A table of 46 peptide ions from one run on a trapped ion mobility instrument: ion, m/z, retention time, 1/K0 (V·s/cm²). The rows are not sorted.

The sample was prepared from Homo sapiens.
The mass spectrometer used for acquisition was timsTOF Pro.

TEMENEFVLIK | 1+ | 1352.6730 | 64.4 min | 1.045
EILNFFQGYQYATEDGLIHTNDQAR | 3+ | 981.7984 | 87.6 min | 1.082
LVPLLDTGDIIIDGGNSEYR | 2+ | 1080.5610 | 90.7 min | 1.221
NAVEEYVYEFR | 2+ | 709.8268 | 64.2 min | 0.997
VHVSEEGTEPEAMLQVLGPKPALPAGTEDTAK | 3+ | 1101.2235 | 70.2 min | 1.140
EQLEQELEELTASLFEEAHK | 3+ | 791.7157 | 106.4 min | 1.033
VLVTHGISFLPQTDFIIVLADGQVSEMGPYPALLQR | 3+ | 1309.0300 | 108.2 min | 1.203
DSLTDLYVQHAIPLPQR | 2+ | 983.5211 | 74.6 min | 1.237
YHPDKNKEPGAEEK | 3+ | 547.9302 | 2.9 min | 0.799
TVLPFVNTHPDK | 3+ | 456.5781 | 47.6 min | 0.783
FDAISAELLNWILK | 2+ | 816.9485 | 109.7 min | 1.053
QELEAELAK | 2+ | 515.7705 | 34.7 min | 0.872
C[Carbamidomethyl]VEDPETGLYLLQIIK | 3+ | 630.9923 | 97.2 min | 0.947
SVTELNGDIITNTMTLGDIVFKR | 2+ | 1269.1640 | 98.4 min | 1.354
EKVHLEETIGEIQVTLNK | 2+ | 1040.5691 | 62.0 min | 1.227
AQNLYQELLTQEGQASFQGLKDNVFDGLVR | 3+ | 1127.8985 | 100.8 min | 1.191
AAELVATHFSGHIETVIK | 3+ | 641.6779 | 54.2 min | 0.917
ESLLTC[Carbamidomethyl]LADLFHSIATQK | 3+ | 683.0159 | 109.8 min | 0.925
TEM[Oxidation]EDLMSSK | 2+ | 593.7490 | 27.0 min | 0.907
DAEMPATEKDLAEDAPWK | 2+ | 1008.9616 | 60.5 min | 1.231
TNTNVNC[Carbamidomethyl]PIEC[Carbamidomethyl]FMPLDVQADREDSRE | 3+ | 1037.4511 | 74.2 min | 1.032
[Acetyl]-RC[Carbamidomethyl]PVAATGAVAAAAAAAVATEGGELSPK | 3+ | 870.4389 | 47.3 min | 1.060
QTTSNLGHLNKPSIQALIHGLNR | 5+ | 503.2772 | 58.0 min | 0.865
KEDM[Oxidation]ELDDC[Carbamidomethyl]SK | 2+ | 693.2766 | 13.2 min | 0.953
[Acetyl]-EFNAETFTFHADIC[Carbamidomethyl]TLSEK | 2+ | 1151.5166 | 83.5 min | 1.329
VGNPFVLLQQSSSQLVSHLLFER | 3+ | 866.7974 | 109.5 min | 1.055
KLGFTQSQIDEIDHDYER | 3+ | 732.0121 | 51.7 min | 0.985
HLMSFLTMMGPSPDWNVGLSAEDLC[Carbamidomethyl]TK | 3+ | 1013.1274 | 100.5 min | 1.052
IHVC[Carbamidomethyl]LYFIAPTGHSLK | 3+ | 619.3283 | 69.8 min | 0.935
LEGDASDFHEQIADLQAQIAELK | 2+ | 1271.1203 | 88.3 min | 1.339
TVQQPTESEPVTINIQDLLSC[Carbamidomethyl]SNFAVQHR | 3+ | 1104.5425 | 90.6 min | 1.078
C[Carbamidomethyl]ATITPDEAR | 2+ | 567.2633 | 25.6 min | 0.907
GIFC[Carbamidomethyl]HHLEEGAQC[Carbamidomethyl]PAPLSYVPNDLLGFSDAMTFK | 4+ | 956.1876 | 96.0 min | 0.950
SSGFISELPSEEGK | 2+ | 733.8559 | 52.6 min | 0.998
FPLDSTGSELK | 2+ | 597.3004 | 49.1 min | 0.935
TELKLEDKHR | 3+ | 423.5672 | 11.0 min | 0.772
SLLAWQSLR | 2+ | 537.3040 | 63.9 min | 0.897
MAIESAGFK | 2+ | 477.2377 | 39.3 min | 0.820
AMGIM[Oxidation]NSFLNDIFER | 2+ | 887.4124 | 95.3 min | 1.116
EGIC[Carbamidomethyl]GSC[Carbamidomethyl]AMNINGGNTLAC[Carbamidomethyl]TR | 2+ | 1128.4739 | 54.4 min | 1.219
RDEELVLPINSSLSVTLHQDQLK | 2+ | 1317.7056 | 74.1 min | 1.354
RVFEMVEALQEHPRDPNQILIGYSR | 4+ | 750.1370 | 69.7 min | 0.954
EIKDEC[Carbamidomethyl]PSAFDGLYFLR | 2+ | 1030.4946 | 78.7 min | 1.202
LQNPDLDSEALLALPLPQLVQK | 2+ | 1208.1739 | 102.2 min | 1.333
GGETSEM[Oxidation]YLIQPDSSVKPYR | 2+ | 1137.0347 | 49.3 min | 1.264
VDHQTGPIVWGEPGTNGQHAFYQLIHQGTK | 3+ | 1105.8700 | 73.3 min | 1.093